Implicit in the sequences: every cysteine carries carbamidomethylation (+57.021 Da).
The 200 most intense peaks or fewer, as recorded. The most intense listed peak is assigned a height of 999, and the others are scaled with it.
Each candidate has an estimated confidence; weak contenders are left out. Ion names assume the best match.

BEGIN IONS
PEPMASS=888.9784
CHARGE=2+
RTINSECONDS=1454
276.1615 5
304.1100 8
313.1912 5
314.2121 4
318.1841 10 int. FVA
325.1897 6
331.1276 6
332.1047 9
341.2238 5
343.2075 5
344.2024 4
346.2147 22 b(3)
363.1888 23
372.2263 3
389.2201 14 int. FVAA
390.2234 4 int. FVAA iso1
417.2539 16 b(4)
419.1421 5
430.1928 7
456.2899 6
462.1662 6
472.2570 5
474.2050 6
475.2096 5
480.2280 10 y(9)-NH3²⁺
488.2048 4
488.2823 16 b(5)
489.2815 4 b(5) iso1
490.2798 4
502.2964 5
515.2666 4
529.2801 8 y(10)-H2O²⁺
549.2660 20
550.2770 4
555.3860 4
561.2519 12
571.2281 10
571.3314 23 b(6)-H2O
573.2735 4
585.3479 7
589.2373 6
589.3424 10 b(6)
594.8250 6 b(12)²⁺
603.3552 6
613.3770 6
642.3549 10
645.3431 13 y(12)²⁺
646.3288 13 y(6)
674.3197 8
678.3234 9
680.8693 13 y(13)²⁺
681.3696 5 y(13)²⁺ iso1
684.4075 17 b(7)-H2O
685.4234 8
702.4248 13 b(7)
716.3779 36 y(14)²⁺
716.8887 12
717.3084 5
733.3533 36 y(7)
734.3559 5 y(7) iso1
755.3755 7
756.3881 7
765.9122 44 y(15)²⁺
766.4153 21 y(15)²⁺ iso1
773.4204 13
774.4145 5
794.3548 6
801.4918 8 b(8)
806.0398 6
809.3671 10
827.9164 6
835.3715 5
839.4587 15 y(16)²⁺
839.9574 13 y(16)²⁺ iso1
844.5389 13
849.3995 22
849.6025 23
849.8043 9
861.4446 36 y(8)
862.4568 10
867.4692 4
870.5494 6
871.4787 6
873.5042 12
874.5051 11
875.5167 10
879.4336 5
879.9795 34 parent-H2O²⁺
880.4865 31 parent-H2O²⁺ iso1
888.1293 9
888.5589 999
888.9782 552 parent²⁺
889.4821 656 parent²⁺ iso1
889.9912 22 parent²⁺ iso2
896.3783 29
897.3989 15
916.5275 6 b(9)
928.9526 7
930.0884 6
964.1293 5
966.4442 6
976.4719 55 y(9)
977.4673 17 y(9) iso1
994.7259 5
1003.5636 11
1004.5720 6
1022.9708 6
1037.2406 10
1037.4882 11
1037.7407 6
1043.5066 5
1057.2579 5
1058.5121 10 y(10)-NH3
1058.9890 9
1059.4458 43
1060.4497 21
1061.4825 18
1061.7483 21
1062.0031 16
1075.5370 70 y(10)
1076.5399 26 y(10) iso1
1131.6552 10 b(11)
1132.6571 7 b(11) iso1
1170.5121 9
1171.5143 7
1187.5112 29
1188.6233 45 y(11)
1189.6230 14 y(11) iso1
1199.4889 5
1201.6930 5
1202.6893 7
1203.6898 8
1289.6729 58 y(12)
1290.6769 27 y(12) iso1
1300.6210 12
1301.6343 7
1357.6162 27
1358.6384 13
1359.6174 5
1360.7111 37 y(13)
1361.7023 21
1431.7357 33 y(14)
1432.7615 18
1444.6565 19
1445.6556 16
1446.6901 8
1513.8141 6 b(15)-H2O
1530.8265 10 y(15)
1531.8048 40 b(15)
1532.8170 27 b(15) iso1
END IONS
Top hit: VFVAATLVDKSGEVDAR
How sure: very high
Modifications: none
Chemical formula: C78H129N21O26
Calculated monoisotopic mass: 1775.9418 Da
Explained intensity: 53%
Backbone bonds with an ion: 13 of 16
Taxon: Myxococcus xanthus

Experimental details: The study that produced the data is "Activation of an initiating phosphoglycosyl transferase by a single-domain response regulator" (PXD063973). In terms of species, the sample is from Myxococcus xanthus DK 1622. Sample conditions: strain: DK1622 background; material: cells. Proteolysis: trypsin. Measured on Orbitrap Exploris 480 (HCD).